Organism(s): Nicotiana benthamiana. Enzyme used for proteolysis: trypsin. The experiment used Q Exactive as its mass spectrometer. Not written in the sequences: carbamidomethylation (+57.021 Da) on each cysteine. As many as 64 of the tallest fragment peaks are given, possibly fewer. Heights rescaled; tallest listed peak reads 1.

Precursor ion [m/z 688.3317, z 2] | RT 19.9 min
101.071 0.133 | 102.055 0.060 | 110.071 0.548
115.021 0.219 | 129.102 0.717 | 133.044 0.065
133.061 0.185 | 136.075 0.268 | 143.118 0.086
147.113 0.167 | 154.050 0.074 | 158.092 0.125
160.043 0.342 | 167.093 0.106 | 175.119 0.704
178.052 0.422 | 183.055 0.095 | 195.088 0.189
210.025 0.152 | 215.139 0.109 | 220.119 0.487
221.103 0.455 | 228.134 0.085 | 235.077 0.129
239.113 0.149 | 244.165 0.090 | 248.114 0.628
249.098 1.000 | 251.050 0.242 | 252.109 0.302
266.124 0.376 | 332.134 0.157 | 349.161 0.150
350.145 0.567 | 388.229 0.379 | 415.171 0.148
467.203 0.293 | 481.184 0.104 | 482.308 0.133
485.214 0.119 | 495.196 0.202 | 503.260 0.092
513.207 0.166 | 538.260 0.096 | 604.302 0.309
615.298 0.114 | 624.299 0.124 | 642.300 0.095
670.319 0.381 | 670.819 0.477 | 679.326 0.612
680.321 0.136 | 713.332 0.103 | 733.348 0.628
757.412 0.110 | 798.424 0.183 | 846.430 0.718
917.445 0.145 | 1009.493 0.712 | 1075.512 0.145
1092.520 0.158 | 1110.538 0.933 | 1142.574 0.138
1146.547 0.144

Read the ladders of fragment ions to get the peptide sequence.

Given a precursor m/z of 688.3317 and a charge of 2+, the neutral mass equals 1374.649 Da.

y series (read from the C-terminus; start 19.018, water plus a proton):
y1 175.119: +156.101 = R
y3 388.229: +213.110 = a gap consistent with G + R, or N + V
y4 503.260: +115.031 = D
y5 604.302: +101.042 = T
y6 733.348: +129.046 = E
y7 846.430: +113.082 = L/I
y8 1009.493: +163.063 = Y
y9 1110.538: +101.045 = T
The gap from the last y ion to the whole peptide (MH+) is 265.12, which corresponds to a gap consistent with H + Q

These steps get as far as <265.12>TYLETD<213.110>R, leaving the gaps open. Each L may be isoleucine.

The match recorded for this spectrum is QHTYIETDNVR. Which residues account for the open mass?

265.12: QH, 265.117 by calculation
213.110: NV, 213.111 by calculation
Whole peptide: calculated 1374.653 Da, measured 1374.649.

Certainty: 99%
Peaks accounted for: b2-NH3 = 249.10 | y9 = 1110.54 | y7 = 846.43 | y8 = 1009.49 | y1 = 175.12 | b2-H2O = 248.11 | y6 = 733.35 | prec-H2O^2 = 679.33 | b3-NH3 = 350.15 | immonium H = 110.07 | int. HT-H2O = 221.10 | y3 = 388.23 | b2 = 266.12 | y5 = 604.30 | immonium Y = 136.08 | b4-NH3 = 513.21 | y9-H2O = 1092.52 | b3-H2O = 349.16 | int. HT = 239.11 | a1 = 101.07 | y1-NH3 = 158.09 | y10^2 = 624.30 | y10-H2O^2 = 615.30 | y4 = 503.26 | immonium E = 102.06